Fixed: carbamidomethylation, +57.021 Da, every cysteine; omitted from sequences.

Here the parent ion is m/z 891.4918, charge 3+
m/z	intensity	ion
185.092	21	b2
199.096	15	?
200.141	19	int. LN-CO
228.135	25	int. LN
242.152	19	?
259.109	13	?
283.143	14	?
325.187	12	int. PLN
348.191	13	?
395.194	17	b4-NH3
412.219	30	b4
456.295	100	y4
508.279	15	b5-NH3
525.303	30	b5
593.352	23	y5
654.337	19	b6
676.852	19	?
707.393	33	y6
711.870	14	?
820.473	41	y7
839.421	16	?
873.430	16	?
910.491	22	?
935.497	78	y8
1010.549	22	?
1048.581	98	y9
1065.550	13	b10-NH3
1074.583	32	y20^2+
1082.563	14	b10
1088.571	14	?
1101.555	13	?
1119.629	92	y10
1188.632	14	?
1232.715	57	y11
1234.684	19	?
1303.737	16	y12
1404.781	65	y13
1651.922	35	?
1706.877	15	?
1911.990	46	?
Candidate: SPLNLESLLDSVTALALDLNHPALR (confidence 0.99)
Chemical formula: C118H198N32O38 | Precursor mass error: -0.3 ppm | Intensity explained: 72% | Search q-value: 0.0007 | Species: Danio rerio

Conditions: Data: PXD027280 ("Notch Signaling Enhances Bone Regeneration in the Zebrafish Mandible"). The sample under study is from Danio rerio. Sample details: material: regenerating mandible tissue. The protease used was trypsin. Measured on Q Exactive HF. The software merged each recognised isotope cluster into one peak at charge 1.